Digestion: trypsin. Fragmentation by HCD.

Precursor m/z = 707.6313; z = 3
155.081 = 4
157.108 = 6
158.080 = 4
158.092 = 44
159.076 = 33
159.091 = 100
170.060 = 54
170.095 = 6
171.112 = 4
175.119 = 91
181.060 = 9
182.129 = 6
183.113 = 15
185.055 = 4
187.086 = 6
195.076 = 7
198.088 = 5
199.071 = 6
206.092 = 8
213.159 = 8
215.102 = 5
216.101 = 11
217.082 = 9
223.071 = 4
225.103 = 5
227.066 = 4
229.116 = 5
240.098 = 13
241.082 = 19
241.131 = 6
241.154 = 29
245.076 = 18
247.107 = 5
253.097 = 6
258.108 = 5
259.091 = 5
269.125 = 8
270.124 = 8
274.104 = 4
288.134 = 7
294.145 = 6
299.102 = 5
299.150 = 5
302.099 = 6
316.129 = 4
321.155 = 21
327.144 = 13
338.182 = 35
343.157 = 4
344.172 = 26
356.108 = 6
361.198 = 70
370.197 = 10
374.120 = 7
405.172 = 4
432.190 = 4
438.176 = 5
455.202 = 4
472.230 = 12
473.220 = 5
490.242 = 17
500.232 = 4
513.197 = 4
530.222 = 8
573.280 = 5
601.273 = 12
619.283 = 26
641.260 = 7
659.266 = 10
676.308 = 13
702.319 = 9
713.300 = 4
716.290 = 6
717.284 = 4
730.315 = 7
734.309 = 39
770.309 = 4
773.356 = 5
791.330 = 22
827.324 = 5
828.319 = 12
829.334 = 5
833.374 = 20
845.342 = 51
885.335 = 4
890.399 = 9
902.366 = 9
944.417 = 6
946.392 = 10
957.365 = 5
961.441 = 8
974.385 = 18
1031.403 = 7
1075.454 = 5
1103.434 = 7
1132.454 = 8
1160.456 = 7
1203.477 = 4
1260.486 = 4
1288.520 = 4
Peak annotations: none
What it could be: no reliable match